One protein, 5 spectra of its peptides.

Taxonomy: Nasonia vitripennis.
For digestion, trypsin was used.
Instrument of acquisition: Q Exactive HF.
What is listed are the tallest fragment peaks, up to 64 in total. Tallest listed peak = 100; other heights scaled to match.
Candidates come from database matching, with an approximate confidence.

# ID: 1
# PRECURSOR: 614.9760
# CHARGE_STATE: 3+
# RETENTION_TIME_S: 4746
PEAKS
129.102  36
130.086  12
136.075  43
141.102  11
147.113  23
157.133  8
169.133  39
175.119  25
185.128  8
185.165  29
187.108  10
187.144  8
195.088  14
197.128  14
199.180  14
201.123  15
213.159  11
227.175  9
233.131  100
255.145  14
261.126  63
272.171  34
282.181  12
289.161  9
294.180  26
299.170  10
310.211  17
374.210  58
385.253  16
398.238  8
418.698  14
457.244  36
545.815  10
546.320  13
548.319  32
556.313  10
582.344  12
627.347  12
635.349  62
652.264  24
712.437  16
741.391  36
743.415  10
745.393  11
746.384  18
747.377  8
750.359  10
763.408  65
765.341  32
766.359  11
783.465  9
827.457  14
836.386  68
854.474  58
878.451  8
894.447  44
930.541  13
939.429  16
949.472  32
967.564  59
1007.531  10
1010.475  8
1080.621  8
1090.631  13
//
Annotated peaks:
175.119 → y1
272.171 → y2
385.253 → y3
548.319 → y4
635.349 → y5
763.408 → y6
894.447 → y7
1007.531 → y8
195.088 → b2
652.264 → b6
836.386 → b8
418.698 → b8++
949.472 → b9
255.145 → y2-NH3
745.393 → y6-H2O
746.384 → y6-NH3
136.075 → imm. Y
Best candidate: GHEQEALALMQSYLPR
Confidence in the match: 0.99
Next best: none
Apparently also in the isolation window: M(ox)LLLNAVYFK (2+), giving y1 147.113, b2 261.126, y2 294.180, b3 374.210, y3 457.244, y4 556.313, y5 627.347, y6 741.391, y7 854.474, y8 967.564

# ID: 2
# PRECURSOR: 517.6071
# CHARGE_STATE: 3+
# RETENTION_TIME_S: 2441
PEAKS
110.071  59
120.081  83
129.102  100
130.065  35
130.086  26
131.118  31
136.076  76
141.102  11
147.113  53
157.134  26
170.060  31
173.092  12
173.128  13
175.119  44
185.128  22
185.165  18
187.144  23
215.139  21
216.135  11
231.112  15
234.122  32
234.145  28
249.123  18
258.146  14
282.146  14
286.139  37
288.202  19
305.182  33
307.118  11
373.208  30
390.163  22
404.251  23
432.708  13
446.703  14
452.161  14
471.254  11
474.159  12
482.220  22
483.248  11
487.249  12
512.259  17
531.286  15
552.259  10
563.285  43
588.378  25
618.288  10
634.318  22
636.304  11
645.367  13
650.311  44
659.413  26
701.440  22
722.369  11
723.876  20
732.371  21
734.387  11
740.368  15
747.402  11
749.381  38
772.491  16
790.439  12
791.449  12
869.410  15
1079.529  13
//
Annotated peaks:
147.113 → y1
234.145 → y2
305.182 → y3
404.251 → y4
588.378 → y6
659.413 → y7
772.491 → y8
390.163 → b6++
446.703 → b7++
482.220 → b8++
129.102 → y1-H2O
130.086 → y1-NH3
216.135 → y2-H2O
234.122 → a2
258.146 → internal VAS
110.071 → imm. H
120.081 → imm. F
Best candidate: NFNHHELAALVASK
Confidence in the match: 0.99
Next best: none

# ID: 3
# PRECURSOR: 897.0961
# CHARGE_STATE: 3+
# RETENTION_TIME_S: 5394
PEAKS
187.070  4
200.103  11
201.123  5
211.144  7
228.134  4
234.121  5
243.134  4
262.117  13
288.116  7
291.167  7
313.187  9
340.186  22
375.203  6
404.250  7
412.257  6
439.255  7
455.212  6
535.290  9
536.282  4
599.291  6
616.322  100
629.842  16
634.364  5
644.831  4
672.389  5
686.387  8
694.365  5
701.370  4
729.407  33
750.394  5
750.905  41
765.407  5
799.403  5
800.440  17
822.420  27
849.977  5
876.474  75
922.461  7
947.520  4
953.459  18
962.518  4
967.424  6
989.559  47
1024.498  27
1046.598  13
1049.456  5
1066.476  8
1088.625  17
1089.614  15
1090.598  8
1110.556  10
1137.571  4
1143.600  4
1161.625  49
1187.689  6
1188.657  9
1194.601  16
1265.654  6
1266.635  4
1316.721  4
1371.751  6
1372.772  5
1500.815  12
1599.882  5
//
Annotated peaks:
291.167 → y3
404.250 → y4
535.290 → y5
634.364 → y6
765.407 → y7
822.420 → y8
953.459 → y9
1024.498 → y10
1137.571 → y11
1194.601 → y12
1265.654 → y13
262.117 → b2
375.203 → b3
967.424 → b8
1066.476 → b9
1049.456 → b9-NH3
234.121 → a2
Best candidate: FNLYQDDAVTGEAAGIAMGMVMLGSK
Confidence in the match: 0.99
Next best: none
Apparently also in the isolation window: AQLVVIAHDVDPIEVVLFLPALC(cam)R (3+), giving b2 200.103, b3 313.187, b4 412.257, y5 616.322, y6 729.407, y7 876.474, y8 989.559, b10 1046.598, y9 1088.625, b11 1161.625, y10 1187.689, b15 1599.882

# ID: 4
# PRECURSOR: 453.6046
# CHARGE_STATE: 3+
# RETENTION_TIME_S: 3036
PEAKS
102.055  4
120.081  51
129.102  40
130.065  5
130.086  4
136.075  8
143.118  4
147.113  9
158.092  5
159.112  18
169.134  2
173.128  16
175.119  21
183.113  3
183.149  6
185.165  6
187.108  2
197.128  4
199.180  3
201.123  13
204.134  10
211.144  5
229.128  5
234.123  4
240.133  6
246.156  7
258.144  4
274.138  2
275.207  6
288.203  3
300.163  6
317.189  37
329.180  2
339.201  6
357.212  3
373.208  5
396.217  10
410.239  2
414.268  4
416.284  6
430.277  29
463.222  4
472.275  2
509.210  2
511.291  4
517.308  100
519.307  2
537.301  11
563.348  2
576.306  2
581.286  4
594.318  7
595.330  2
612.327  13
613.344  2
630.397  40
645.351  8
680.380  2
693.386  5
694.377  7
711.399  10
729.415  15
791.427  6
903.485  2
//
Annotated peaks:
175.119 → y1
246.156 → y2
317.189 → y3
430.277 → y4
517.308 → y5
630.397 → y6
258.144 → b2
357.212 → b3
729.415 → b7
158.092 → y1-NH3
229.128 → y2-NH3
300.163 → y3-NH3
240.133 → b2-H2O
339.201 → b3-H2O
612.327 → b6-H2O
711.399 → b7-H2O
102.055 → a1
173.128 → internal VT-CO
183.113 → internal VT-H2O
201.123 → internal VT
274.138 → internal TTA
373.208 → internal VTTA
Best candidate: EKVTTAVLSIAAR
Confidence in the match: 0.99
Next best: none

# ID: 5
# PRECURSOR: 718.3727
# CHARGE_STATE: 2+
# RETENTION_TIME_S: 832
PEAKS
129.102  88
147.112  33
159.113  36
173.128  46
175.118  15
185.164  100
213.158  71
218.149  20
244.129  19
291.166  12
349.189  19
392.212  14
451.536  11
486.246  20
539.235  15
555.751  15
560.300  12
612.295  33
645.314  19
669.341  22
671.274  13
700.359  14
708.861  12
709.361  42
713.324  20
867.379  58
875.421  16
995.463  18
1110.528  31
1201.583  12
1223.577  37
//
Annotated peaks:
147.112 → y1
218.149 → y2
349.189 → y3
486.246 → y4
867.379 → y7
995.463 → y8
555.751 → y9++
1223.577 → y10
612.295 → y10++
213.158 → b2
645.314 → b11++
129.102 → y1-H2O
185.164 → a2
709.361 → parent-H2O++
244.129 → internal DK
Best candidate: VIIDKHEDHMAK
Confidence in the match: 0.99
Next best: none

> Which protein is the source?
26S proteasome non-ATPase regulatory subunit 1 (100114985, A0A7M7LUF2).

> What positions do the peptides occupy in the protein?
NFNHHELAALVASK (54-67), GHEQEALALMQSYLPR (432-447), FNLYQDDAVTGEAAGIAMGMVMLGSK (517-542), VIIDKHEDHMAK (734-745), EKVTTAVLSIAAR (844-856).

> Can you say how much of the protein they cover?
81/1008 residues (8%).